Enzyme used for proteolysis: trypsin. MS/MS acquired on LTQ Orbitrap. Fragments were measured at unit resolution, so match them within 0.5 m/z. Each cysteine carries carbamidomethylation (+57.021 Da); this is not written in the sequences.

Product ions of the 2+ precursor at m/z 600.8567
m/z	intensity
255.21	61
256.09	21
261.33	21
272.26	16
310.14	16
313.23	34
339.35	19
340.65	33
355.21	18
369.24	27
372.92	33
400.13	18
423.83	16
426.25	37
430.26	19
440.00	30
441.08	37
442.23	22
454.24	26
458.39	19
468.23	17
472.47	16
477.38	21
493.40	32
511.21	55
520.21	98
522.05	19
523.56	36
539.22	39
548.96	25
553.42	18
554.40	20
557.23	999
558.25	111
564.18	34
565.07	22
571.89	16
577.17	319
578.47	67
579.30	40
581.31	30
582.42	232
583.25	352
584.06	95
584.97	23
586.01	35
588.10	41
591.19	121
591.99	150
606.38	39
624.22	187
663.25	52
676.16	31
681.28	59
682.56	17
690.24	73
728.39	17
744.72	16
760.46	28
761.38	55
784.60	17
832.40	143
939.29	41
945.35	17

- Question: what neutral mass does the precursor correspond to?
  1199.699 Da; that is (m/z − 1.00728) times 2.

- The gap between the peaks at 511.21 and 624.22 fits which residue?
  The gap equals 113.01 and corresponds to leucine or isoleucine (L/I), which has a residue mass of 113.08.

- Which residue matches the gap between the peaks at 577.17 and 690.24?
  Gap 113.07: leucine or isoleucine (L/I), residue mass 113.08.

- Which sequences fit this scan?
  SPAIAALGPIER[Label:13C(6)] [0.99]

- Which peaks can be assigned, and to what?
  {"369.24": "b4+", "511.21": "b6+", "520.21": "y4+", "557.23": "y11++", "577.17": "y5+", "591.99": "p-H2O++", "624.22": "b7+", "663.25": "b8-H2O+", "681.28": "b8+", "690.24": "y6+", "761.38": "y7+", "832.40": "y8+"}

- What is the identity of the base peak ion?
  The ion observed at m/z 557.23 is y11++. It represents the last 11 residues (PAIAALGPIER), charge 2+.

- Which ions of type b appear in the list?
  b4, b6, b7 and b8.

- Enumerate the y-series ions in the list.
  y4, y5, y6, y7, y8 and y11.